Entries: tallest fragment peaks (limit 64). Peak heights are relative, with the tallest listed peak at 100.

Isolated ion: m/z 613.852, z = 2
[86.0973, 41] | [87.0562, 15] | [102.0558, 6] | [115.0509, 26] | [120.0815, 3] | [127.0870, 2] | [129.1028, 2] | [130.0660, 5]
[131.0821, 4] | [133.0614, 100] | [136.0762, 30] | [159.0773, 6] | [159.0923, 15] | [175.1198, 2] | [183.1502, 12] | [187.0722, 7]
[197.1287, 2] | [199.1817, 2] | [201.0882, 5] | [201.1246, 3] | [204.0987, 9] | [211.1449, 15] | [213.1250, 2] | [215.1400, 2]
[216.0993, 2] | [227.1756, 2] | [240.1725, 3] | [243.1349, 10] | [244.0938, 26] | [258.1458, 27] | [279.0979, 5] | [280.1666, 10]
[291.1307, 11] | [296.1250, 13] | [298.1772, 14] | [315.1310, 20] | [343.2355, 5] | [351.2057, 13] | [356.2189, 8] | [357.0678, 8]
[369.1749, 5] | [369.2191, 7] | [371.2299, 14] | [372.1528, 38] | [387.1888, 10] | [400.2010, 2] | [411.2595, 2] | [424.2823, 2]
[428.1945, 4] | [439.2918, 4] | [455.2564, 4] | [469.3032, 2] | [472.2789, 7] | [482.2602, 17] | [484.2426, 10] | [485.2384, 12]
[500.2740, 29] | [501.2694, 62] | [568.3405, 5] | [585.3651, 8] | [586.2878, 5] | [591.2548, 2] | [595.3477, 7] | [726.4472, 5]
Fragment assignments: {"133.0614": "y1 +N", "204.0987": "y2 +A", "291.1307": "y3 +S", "501.2694": "y5 +PL", "258.1458": "b3 +SGL", "371.2299": "b4 +I", "500.2740": "b5 +E", "726.4472": "b7 +II", "115.0509": "y1-H2O", "187.0722": "y2-NH3", "387.1888": "y4-NH3", "484.2426": "y5-NH3", "482.2602": "b5-H2O", "595.3477": "b6-H2O", "343.2355": "a4", "472.2789": "a5", "131.0821": "int SA-CO", "159.0773": "int SA", "183.1502": "int IP-CO", "199.1817": "int LI-CO", "201.1246": "int LS", "211.1449": "int IP", "215.1400": "int IE-CO", "227.1756": "int LI", "243.1349": "int IE", "280.1666": "int PLS-H2O", "298.1772": "int PLS", "356.2189": "int LIE", "411.2595": "int IPLS", "469.3032": "int LIEI", "86.0973": "imm L/I", "87.0562": "imm N", "102.0558": "imm E"}
Candidate: SGLIEIIPLSAN (near certain)
Mods: none; Elemental formula: C55H95N13O18; Calculated monoisotopic mass: 1225.6918 Da; Intensity explained: 66%; From protein: DUF2971 domain-containing protein (HWQ14_22705, A0A7H8UNN2); Species: Enterobacter cloacae; Order not fixed by the main ion series: S1-L3, P8-L9

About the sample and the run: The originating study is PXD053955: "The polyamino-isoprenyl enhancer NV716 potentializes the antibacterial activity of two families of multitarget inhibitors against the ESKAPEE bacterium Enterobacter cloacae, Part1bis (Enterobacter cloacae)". Source species: Enterobacter cloacae. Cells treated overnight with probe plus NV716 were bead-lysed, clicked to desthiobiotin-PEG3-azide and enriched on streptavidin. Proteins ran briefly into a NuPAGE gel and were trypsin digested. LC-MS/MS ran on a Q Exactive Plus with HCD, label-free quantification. Recorded for this sample: strain: ATCC 23355; material: cell lysate; extract: streptavidin enrichment of click-labelled proteins. Digestion of the proteins employed trypsin. MS/MS acquired on Q Exactive Plus. Fragment m/z values are singly charged equivalents where a charge could be assigned, and as recorded otherwise.